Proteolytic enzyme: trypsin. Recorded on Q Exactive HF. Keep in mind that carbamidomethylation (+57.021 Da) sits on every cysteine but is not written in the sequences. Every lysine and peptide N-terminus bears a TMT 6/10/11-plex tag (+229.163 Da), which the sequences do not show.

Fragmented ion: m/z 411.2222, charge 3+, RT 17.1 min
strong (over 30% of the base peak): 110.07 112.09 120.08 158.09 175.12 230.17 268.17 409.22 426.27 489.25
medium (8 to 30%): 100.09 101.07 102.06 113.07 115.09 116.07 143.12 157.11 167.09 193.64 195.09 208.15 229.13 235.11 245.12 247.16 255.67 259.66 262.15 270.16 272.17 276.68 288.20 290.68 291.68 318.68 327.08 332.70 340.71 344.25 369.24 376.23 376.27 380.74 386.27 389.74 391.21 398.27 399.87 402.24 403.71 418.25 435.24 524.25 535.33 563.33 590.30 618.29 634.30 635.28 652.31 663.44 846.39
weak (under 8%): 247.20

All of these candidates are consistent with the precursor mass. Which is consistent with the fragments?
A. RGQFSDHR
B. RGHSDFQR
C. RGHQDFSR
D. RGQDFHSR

Option C: RGHQDFSR.

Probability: 99%
Annotation: 101.07 = imm(Q) | 110.07 = imm(H) | 112.09 = imm(R-NH3) | 120.08 = imm(F) | 157.11 = y1-H2O | 158.09 = y1-NH3 | 167.09 = int(GH-CO) | 175.12 = y1 | 193.64 = b1++ | 195.09 = int(GH) | 230.17 = intact tag | 235.11 = int(FS) | 245.12 = y2-NH3 | 262.15 = y2 | 290.68 = b3++ | 386.27 = b1 | 391.21 = y3-H2O | 403.71 = b5-NH3++ | 409.22 = y3 | 426.27 = b2-NH3 | 524.25 = y4 | 563.33 = b3-NH3 | 634.30 = y5-H2O | 635.28 = y5-NH3 | 652.31 = y5 | 846.39 = y7